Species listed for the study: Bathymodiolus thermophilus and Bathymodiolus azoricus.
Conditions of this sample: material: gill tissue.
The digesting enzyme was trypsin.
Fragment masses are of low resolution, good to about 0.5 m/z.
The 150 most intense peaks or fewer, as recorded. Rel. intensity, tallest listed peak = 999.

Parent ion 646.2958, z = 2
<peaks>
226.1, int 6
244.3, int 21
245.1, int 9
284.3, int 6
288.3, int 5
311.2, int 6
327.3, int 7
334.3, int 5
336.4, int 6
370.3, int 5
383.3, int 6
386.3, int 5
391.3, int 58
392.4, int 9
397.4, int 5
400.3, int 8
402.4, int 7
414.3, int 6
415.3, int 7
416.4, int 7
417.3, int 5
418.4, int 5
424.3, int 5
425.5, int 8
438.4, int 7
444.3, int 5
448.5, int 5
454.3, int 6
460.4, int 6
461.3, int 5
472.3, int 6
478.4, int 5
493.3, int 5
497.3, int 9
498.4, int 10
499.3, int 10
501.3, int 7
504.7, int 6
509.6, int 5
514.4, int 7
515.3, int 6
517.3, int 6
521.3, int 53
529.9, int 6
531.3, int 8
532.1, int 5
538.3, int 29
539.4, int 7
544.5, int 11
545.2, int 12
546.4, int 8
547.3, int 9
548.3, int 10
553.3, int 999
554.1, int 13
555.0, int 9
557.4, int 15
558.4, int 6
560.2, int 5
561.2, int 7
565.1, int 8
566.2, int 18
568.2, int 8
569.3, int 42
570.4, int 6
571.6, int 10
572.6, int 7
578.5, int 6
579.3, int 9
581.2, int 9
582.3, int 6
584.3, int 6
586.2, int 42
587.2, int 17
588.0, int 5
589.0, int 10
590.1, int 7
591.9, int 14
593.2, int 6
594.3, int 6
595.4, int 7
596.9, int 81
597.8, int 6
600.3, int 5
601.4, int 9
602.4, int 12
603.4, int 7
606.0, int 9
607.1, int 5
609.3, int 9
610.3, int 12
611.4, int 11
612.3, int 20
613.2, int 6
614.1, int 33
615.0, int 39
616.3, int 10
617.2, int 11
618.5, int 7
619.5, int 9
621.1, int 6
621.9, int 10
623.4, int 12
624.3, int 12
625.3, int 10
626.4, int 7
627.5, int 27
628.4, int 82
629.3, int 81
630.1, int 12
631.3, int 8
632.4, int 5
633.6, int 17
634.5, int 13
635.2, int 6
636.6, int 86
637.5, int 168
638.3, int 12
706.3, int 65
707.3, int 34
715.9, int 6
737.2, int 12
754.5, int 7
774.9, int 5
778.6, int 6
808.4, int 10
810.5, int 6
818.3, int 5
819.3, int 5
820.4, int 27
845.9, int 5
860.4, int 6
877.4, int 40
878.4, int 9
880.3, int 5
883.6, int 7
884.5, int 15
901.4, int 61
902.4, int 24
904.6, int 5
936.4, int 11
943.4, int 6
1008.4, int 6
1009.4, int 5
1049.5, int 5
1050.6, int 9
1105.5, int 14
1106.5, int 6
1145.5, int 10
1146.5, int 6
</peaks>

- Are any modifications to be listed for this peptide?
  Yes (oxidation on M9 and oxidation on M11).

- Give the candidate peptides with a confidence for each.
  VSPMGNPAM[Oxidation]PM[Oxidation]K (99%)

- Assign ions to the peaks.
  y10^2 at 553.3 | prec-18^2 at 637.5 | y11^2 at 596.9 | y6 at 706.3 | b9 at 901.4 | y3 at 391.3 | y4-17 at 521.3 | b6-17 at 569.3 | b6 at 586.2 | y8 at 877.4 | y6 isotope at 707.3 | y4 at 538.3 | y7 at 820.4 | b9 isotope at 902.4 | b6 isotope at 587.2 | y8 isotope at 878.4 | y3 isotope at 392.4 | y4 isotope at 539.4 | b6-17 isotope at 570.4

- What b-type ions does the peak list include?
  b6 and b9.